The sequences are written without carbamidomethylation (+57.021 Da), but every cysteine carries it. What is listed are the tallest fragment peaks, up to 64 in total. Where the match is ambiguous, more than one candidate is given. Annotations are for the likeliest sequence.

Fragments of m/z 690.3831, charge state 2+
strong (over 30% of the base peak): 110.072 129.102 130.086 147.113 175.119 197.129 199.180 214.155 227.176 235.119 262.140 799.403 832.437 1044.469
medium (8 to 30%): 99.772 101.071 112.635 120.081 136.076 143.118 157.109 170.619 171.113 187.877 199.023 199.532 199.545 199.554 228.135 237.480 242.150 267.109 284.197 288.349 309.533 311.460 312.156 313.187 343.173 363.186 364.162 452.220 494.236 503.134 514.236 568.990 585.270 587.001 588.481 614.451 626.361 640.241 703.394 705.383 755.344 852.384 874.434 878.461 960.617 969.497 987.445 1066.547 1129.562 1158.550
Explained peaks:
y1 147.11
y2 262.14
y3 363.19
y6 703.39
y7 832.44
y8 969.50
y9 1066.55
b2 227.18
y1-18 129.10
y1-17 130.09
a2 199.18
int(PHE) 364.16
int(HEVQ) 494.24
imm. Q 101.07
imm. H 110.07
Hits:
1. LISPHEVQITDK, 99%
Calculated monoisotopic mass: 1378.7456 Da | Intensity explained: 42% | Bond coverage: 8 of 11

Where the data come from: The biological source of the sample is Schistosoma mansoni. Sample details: material: esophageal fragment; time: adult, 45 days after mouse infection. The enzyme used for digestion was trypsin.